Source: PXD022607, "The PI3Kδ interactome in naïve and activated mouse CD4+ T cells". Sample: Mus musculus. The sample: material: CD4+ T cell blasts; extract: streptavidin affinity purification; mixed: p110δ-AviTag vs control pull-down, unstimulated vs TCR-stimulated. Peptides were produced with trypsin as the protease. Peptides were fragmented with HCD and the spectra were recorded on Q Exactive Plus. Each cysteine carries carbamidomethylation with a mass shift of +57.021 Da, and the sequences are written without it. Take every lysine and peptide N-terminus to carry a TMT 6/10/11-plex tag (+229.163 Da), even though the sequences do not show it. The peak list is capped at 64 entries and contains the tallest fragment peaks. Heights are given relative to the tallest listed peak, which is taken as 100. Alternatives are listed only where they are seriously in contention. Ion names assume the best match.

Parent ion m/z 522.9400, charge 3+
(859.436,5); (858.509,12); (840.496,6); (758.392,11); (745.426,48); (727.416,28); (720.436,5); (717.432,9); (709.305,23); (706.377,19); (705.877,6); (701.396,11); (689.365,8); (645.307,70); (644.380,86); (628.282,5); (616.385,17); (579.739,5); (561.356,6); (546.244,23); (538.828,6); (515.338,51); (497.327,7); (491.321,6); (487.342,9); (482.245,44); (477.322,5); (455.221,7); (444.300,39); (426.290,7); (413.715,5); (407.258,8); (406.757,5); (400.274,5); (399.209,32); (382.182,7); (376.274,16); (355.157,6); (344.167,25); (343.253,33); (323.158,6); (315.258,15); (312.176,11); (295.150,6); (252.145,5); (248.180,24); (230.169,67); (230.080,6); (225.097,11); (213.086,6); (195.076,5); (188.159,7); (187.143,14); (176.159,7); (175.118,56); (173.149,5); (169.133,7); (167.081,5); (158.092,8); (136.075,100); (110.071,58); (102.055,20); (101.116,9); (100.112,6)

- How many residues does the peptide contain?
  Peptide length = 11 residues.

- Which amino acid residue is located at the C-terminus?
  R, that is, arginine.

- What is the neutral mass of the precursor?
  Neutral mass = 3 × (m/z − 1.00728) = 1565.798 Da.

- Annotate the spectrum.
  102.06 = immonium E; 110.07 = immonium H; 136.08 = immonium Y; 158.09 = y1-NH3; 175.12 = y1; 225.10 = internal SH; 230.17 = tag ion; 295.15 = y2-NH3; 312.18 = y2; 315.26 = a1; 323.16 = y5-CH4SO²⁺; 343.25 = b1; 355.16 = y5²⁺; 382.18 = y3-NH3; 399.21 = y3; 426.29 = b2-H2O; 444.30 = b2; 482.25 = y4-CH4SO; 487.34 = a3; 497.33 = b3-H2O; 515.34 = b3; 546.24 = y4; 616.39 = a4; 644.38 = b4; 645.31 = y5-CH4SO; 709.31 = y5; 717.43 = a5; 727.42 = b5-H2O; 745.43 = b5; 758.39 = y6-CH4SO; 840.50 = b6-H2O; 858.51 = b6; 859.44 = y7-CH4SO

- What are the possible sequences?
  1. ITAETLYM(ox)SHR - 99%

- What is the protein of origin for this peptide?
  Extended synaptotagmin-1 (Esyt1, Q3U7R1), residues 105 to 115.